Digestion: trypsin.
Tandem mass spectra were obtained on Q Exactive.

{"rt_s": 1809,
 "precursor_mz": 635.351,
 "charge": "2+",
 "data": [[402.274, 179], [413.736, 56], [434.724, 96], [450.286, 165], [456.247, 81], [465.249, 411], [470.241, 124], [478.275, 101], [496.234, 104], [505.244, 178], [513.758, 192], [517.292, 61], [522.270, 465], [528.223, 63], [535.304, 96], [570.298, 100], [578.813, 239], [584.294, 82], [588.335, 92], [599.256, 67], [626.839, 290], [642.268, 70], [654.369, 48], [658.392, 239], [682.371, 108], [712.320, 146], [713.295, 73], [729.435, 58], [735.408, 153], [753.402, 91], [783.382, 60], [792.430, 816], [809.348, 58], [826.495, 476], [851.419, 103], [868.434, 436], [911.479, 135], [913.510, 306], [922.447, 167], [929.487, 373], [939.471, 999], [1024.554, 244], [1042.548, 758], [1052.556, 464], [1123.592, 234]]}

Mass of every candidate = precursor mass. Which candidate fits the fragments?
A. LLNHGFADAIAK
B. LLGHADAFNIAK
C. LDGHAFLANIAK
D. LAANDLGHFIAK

A, i.e. LLNHGFADAIAK. How many b and y ions match? 18 for A, 6 for B, 5 for C and 5 for D.

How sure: 99%
What each peak is: 402.274 -> y4; 588.335 -> y6 +AD; 735.408 -> y7 +F; 792.430 -> y8 +G; 929.487 -> y9 +H; 465.249 -> y9^2; 522.270 -> y10^2 +N; 578.813 -> y11^2 +L; 478.275 -> b4; 535.304 -> b5 +G; 682.371 -> b6 +F; 753.402 -> b7 +A; 868.434 -> b8 +D; 434.724 -> b8^2; 939.471 -> b9 +A; 470.241 -> b9^2; 1052.556 -> b10 +I; 1123.592 -> b11 +A; 911.479 -> y9-H2O; 456.247 -> y9-H2O^2; 513.758 -> y10-NH3^2; 570.298 -> y11-NH3^2; 851.419 -> b8-NH3; 922.447 -> b9-NH3; 450.286 -> a4; 626.839 -> prec-NH3^2